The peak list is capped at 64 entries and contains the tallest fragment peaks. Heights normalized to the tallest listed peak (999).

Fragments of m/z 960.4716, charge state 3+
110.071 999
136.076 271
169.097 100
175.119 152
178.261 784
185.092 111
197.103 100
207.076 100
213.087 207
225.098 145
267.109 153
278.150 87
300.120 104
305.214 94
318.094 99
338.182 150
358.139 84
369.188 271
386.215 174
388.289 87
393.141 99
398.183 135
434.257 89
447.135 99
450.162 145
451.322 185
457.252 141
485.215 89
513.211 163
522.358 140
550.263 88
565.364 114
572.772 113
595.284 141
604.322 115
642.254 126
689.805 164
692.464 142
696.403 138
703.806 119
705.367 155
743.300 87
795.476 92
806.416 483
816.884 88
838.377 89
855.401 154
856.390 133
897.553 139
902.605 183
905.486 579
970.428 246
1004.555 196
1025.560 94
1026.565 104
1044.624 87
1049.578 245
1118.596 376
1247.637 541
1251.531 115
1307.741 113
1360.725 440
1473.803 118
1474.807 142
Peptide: DPYHETLNPDSHLIENVVTTFAPNR [secure, 99%]
Modifications: none | Calculated mass: 2878.3886 Da | Bond coverage: 18 of 24 | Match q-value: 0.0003 | From protein: Laminin subunit beta-1 (Lamb1, P02469) | Location: 83-107 | Stretches of unproven order: D1-P2, Y3-H4, P9-H12, P23-N24
Labelled peaks:
ion	m/z
Imm-H	110.071
Imm-Y	136.076
internal AP	169.097
y1	175.119
a2	185.092
internal SH-CO	197.103
b2	213.087
internal SH	225.098
internal HE	267.109
internal PDS	300.120
internal SHL	338.182
b3-H2O	358.139
y3-NH3	369.188
y3	386.215
internal PYH	398.183
y4	457.252
a4	485.215
b4	513.211
internal PDSHL	550.263
y5	604.322
b5	642.254
b12++	703.806
y6	705.367
b6	743.300
y7	806.416
b14++	816.884
b7-H2O	838.377
b7	856.390
y8	905.486
b8	970.428
y9	1004.555
y10	1118.596
y11	1247.637
b11-H2O	1251.531
y12	1360.725
y13	1473.803
y13 13C	1474.807

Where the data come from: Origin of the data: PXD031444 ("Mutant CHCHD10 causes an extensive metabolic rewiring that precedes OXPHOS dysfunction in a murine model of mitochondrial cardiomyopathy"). This one is from Mus musculus. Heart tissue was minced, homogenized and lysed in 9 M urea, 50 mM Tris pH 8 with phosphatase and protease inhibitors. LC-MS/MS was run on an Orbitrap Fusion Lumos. Sample conditions: material: heart. Enzyme used for proteolysis: trypsin. Setup: Orbitrap Fusion Lumos, HCD.